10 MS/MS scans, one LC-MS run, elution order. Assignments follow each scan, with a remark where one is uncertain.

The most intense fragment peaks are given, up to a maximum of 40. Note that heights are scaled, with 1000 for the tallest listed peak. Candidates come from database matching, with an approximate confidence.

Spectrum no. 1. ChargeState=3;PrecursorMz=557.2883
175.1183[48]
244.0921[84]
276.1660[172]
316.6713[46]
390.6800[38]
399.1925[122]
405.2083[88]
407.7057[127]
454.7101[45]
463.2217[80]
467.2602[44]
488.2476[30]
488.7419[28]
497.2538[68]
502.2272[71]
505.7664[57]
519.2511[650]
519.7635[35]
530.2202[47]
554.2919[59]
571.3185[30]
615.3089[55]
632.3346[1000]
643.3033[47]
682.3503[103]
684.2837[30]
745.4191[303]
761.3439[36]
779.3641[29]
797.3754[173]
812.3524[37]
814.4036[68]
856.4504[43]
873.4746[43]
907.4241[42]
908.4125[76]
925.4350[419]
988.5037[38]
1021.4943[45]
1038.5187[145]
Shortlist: {"LKD(-h2o)GASQDQILNETR": "favoured, 75%", "LKDGAS(-h2o)QDQILNETR": "outside chance, 5%"}
These differ only in where the modification sits.
Ions assigned for the leading candidate: 175.1183 (y(1)) | 244.0921 (int(QD)) | 276.1660 (y(2)) | 316.6713 (y(5) 2+) | 390.6800 (b(8)-NH3 2+) | 399.1925 (b(8) 2+) | 405.2083 (y(3)) | 454.7101 (b(9)-NH3 2+) | 463.2217 (b(9) 2+) | 467.2602 (b(5)) | 502.2272 (y(4)-NH3) | 519.2511 (y(4)) | 519.7635 (b(10) 2+) | 554.2919 (b(6)) | 615.3089 (y(5)-NH3) | 632.3346 (y(5)) | 682.3503 (b(7)) | 745.4191 (y(6)) | 779.3641 (b(8)-H2O) | 797.3754 (b(8)) | 856.4504 (y(7)-NH3) | 873.4746 (y(7)) | 907.4241 (b(9)-H2O) | 908.4125 (b(9)-NH3) | 925.4350 (b(9)) | 988.5037 (y(8)) | 1021.4943 (b(10)-NH3) | 1038.5187 (b(10))

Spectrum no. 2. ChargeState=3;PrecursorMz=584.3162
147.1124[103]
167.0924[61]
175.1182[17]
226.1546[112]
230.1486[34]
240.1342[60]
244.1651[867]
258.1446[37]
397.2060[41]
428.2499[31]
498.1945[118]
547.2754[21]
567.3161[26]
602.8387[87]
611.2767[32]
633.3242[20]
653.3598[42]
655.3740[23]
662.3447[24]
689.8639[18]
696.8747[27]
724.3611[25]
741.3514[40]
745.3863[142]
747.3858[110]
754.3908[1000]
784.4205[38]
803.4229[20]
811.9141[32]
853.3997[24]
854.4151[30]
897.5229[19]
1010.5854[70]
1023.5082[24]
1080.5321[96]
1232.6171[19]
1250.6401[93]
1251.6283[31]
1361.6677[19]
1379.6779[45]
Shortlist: {"KEGLGGLELLH(cam)TSDPK": "probable, 90%"}
Ions assigned: 147.1124 (y(1)) | 226.1546 (y(2)-H2O) | 230.1486 (a(2)) | 240.1342 (b(2)-H2O) | 244.1651 (y(2)) | 258.1446 (b(2)) | 428.2499 (b(4)) | 498.1945 (int(H(cam)TSD)) | 547.2754 (y(5)) | 602.8387 (b(11) 2+) | 653.3598 (b(12) 2+) | 655.3740 (b(7)) | 662.3447 (y(12) 2+) | 696.8747 (b(13) 2+) | 741.3514 (y(6)) | 745.3863 (b(14)-H2O 2+) | 754.3908 (b(14) 2+) | 784.4205 (b(8)) | 811.9141 (y(15) 2+) | 1010.5854 (b(10))

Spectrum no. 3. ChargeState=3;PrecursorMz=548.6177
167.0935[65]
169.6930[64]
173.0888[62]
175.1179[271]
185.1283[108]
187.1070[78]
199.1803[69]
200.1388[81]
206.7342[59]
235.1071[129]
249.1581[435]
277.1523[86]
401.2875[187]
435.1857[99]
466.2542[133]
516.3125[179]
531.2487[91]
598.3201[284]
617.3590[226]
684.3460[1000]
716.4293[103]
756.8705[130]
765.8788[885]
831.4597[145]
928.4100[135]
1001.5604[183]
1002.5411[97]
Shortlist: {"LYGDH(cam)GLDVTDLIR": "favoured, 75%"}
Ions assigned: 175.1179 (y(1)) | 249.1581 (a(2)) | 277.1523 (b(2)) | 401.2875 (y(3)) | 516.3125 (y(4)) | 598.3201 (y(10) 2+) | 617.3590 (y(5)) | 684.3460 (y(12) 2+) | 716.4293 (y(6)) | 756.8705 (y(13)-H2O 2+) | 765.8788 (y(13) 2+) | 831.4597 (y(7)) | 928.4100 (b(8)) | 1001.5604 (y(9))

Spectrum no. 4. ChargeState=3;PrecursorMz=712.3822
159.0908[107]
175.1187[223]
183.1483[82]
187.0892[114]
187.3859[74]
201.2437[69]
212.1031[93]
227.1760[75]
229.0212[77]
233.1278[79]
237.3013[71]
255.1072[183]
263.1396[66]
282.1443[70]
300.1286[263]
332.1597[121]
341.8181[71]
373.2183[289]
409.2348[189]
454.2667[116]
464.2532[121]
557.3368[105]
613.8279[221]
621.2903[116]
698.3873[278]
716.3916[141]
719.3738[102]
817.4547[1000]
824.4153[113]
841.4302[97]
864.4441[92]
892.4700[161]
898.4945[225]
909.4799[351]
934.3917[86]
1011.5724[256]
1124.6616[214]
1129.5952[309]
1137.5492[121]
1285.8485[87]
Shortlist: {"(cam)-VPLSPFPGGPPSQPYAIPTR": "outside chance, 35%"}
Ions assigned: 175.1187 (y(1)) | 212.1031 (int(PGG)) | 282.1443 (int(PPS)) | 332.1597 (int(SPF)) | 373.2183 (y(3)) | 409.2348 (y(7) 2+) | 454.2667 (b(4)) | 464.2532 (y(8)-H2O 2+) | 557.3368 (y(5)) | 613.8279 (y(11) 2+) | 698.3873 (b(6)) | 719.3738 (y(14) 2+) | 817.4547 (y(7)) | 841.4302 (y(16) 2+) | 909.4799 (b(9)) | 1129.5952 (y(10))

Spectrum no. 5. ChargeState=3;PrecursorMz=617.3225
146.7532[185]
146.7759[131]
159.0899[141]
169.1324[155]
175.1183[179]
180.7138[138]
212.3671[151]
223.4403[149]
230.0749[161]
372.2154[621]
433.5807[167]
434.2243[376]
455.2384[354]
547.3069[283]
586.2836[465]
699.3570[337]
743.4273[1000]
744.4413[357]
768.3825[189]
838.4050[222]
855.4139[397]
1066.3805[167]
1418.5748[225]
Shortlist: {"(cam)-IHFMLSSYAPVISAEK": "outside chance, 35%", "IH(cam)FMLSSYAPVISAEK": "outside chance, 5%"}
These differ only in where the modification sits.
Ions assigned for the leading candidate: 372.2154 (y(7) 2+) | 434.2243 (y(4)) | 455.2384 (b(3)) | 547.3069 (y(5)) | 586.2836 (b(4)) | 699.3570 (b(5)) | 743.4273 (y(7)) | 768.3825 (b(6)-H2O) | 855.4139 (b(7)-H2O)

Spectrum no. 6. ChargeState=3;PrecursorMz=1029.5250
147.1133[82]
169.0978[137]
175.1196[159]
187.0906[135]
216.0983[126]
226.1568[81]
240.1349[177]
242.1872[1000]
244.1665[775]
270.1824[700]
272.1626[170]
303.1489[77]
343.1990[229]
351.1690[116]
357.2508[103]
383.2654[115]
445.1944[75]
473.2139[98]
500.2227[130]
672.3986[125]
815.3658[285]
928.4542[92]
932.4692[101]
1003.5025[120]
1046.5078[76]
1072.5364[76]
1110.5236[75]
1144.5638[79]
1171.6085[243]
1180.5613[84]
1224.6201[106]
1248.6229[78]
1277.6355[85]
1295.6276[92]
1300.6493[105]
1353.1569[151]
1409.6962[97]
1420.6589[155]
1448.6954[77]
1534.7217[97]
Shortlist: {"(cam)-VIINPNRPSTQTNFFEPAAMESIDIPK": "uncertain, 40%"}
Ions assigned: 147.1133 (y(1)) | 169.0978 (int(PA)) | 216.0983 (int(TN)) | 226.1568 (y(2)-H2O) | 240.1349 (int(PAA)) | 242.1872 (a(2)) | 244.1665 (y(2)) | 270.1824 (b(2)) | 357.2508 (y(3)) | 383.2654 (b(3)) | 445.1944 (int(ESID)) | 500.2227 (int(PAAME)) | 672.3986 (y(6)) | 932.4692 (y(8)) | 1171.6085 (y(11)) | 1295.6276 (y(23) 2+) | 1300.6493 (y(12))

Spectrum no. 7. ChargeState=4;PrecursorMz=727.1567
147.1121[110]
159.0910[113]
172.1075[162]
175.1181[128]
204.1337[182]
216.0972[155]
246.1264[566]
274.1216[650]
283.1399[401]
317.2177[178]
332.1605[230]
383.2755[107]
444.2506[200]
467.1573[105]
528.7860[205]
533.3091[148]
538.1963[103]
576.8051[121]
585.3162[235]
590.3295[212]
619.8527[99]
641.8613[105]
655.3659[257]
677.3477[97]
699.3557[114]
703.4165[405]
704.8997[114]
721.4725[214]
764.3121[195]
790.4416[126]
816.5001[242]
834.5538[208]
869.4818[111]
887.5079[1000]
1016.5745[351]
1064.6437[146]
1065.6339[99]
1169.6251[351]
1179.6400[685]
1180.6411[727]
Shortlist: unknown

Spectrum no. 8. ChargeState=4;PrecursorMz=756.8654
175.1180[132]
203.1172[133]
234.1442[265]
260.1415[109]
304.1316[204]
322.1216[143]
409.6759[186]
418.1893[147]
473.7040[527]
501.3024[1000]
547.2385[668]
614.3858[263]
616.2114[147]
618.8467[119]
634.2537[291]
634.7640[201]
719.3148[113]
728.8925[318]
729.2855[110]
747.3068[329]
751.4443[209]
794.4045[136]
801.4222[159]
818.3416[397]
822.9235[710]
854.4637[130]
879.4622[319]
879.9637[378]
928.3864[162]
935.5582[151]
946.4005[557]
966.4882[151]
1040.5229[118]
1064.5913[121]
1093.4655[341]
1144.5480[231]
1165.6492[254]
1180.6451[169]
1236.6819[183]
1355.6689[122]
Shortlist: unidentified

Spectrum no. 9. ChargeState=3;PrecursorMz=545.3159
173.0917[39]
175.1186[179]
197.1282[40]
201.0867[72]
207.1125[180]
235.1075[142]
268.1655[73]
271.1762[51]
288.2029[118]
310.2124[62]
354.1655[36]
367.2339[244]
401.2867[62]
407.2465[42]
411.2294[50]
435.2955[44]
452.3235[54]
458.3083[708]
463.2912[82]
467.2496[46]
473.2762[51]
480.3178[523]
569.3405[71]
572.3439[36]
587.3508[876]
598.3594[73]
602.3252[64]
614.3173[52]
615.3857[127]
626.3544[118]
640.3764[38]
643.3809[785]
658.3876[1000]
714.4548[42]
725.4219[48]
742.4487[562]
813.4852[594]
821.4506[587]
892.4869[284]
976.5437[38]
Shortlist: {"(cam)-LPVLYVAYAEGLIR": "favoured, 70%"}
Ions assigned: 173.0917 (int(AE-CO)) | 175.1186 (y(1)) | 197.1282 (int(PV)) | 201.0867 (int(AE)) | 207.1125 (int(AY-CO)) | 235.1075 (int(AY)) | 268.1655 (b(2)) | 271.1762 (y(2)-NH3) | 288.2029 (y(2)) | 310.2124 (int(PVL)) | 367.2339 (b(3)) | 401.2867 (y(3)) | 411.2294 (y(7) 2+) | 452.3235 (a(4)) | 458.3083 (y(4)) | 473.2762 (int(PVLY)) | 480.3178 (b(4)) | 569.3405 (y(5)-H2O) | 572.3439 (int(PVLYV)) | 587.3508 (y(5)) | 615.3857 (a(5)) | 640.3764 (y(6)-H2O) | 643.3809 (b(5)) | 658.3876 (y(6)) | 714.4548 (a(6)) | 742.4487 (b(6)) | 813.4852 (b(7)) | 821.4506 (y(7)) | 892.4869 (y(8)) | 976.5437 (b(8))

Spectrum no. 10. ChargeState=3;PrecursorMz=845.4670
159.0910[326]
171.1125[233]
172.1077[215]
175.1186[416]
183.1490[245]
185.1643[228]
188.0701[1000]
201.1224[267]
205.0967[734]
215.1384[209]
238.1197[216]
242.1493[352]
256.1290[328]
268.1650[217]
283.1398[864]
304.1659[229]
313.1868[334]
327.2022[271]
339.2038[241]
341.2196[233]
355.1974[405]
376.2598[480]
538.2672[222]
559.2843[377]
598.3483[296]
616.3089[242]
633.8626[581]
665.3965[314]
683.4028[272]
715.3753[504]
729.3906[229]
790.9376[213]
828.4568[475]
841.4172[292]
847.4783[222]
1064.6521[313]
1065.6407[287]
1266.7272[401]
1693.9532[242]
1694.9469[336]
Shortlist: {"ILRPGLAITEMAVSQLPGQPSAVW": "probable, 90%"}
Ions assigned: 159.0910 (W immonium) | 205.0967 (y(1)) | 238.1197 (int(PSA-H2O)) | 242.1493 (int(GLA)) | 256.1290 (int(PSA)) | 268.1650 (int(PGL)) | 283.1398 (int(PGQ)) | 304.1659 (y(2)) | 339.2038 (int(QLP)) | 355.1974 (int(PSAV)) | 559.2843 (y(5)) | 598.3483 (b(11) 2+) | 633.8626 (b(12) 2+) | 683.4028 (b(13) 2+) | 790.9376 (b(15) 2+) | 841.4172 (y(8)) | 847.4783 (b(16) 2+) | 1064.6521 (b(10)) | 1266.7272 (b(12)) | 1693.9532 (b(16)) | 1694.9469 (b(16) iso1)

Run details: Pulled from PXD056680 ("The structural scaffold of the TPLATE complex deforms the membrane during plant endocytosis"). The sample was prepared from Arabidopsis thaliana. Proteins were cut into peptides with trypsin.